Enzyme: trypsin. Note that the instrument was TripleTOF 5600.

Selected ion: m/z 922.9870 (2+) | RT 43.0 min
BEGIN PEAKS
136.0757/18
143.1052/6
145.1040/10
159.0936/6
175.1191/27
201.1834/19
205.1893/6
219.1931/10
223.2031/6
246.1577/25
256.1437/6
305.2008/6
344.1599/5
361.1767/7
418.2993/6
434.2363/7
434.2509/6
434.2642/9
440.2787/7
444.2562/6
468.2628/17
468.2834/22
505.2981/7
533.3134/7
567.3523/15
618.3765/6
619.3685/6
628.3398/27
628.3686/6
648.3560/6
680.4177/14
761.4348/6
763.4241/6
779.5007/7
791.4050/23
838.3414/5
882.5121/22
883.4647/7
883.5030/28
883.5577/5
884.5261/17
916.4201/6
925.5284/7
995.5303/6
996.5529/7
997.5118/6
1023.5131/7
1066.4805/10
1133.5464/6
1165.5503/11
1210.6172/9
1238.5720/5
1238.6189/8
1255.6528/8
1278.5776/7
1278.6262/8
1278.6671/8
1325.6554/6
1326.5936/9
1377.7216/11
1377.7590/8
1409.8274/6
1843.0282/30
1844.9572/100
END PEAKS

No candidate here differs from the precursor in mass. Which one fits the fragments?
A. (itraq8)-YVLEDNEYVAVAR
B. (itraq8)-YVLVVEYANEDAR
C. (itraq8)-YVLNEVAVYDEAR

B, peptide (itraq8)-YVLVVEYANEDAR. The number of matched b and y ions is 8 for A, 11 for B and 8 for C.

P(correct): 0.99
Identified fragments: y1 at 175.1191, y2 at 246.1577, b1 at 468.2834, immonium Y at 136.0757, b2 at 567.3523, b3 at 680.4177, y12 at 1377.7216, y10 at 1165.5503, y9 at 1066.4805, y11 at 1278.6262, b4 at 779.5007, y3 at 361.1767, a1 at 440.2787, y3-17 at 344.1599